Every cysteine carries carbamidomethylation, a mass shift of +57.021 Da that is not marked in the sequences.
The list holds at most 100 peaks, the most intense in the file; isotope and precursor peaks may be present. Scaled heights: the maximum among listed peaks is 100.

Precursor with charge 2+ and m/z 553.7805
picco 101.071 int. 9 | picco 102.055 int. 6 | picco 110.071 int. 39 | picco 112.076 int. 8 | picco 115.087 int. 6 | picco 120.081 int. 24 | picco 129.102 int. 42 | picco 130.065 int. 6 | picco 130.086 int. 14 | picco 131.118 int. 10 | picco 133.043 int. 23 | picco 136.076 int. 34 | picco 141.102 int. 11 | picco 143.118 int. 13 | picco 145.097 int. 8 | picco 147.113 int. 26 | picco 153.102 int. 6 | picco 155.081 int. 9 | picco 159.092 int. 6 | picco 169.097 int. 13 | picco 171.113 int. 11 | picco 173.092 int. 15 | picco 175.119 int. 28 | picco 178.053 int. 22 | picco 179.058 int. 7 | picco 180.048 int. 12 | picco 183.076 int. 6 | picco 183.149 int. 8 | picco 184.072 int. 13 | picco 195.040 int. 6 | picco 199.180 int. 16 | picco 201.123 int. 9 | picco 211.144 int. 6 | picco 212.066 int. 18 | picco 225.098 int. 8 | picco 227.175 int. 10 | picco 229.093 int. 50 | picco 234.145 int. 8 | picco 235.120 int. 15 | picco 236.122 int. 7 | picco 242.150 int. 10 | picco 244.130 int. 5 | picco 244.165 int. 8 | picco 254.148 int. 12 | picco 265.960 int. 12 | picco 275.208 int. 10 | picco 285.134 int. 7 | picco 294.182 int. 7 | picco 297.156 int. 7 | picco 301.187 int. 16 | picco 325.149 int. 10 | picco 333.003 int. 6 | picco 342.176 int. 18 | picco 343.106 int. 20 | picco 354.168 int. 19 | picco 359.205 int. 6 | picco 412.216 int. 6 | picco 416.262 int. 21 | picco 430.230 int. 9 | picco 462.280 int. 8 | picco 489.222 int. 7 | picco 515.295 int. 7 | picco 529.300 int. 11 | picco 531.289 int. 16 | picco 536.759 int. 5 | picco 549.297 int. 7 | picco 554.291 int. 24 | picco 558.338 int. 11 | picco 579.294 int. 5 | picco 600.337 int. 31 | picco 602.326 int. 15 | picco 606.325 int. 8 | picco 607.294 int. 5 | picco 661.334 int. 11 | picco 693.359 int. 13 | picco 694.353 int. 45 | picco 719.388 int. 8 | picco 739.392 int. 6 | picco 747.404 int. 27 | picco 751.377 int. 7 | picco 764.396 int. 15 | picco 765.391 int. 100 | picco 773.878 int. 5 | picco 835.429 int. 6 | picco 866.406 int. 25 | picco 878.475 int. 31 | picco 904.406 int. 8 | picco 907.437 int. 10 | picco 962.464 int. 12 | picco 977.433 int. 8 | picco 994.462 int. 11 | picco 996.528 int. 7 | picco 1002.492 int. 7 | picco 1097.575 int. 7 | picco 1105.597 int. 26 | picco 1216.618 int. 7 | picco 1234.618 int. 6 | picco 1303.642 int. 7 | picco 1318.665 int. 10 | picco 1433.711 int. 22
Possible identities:
1. NNIAYDIQR (confident)
Modified residues: none | Formula: C47H75N15O16 | Calculated mass: 1105.5516 Da | Cleavages seen: 6 of 8 | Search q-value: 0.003 | Protein match: TBC1 domain family member 21 (Tbc1d21, Q9D9D3) | Position in protein: 120-128 | Precursor neutral mass: 1105.546 Da | Residues the ladder does not order: I7-Q8
Matched peaks: 101.071 (immonium Q), 136.076 (immonium Y), 175.119 (y1), 212.066 (b2-NH3), 229.093 (b2), 325.149 (b3-NH3), 342.176 (b3), 416.262 (y3), 531.289 (y4), 694.353 (y5), 765.391 (y6), 878.475 (y7)

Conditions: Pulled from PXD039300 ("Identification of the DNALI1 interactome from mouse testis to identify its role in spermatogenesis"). The sample originates from Mus musculus. Recorded for this sample: material: testis; genotype: wild type; treatment: anti-DNALI1 immunoprecipitation; extract: anti-DNALI1 immunoprecipitate; method: Orbitrap Fusion HCD DDA. The protein sample was treated with trypsin for digestion. Fragment m/z values are singly charged equivalents where a charge could be assigned, and as recorded otherwise.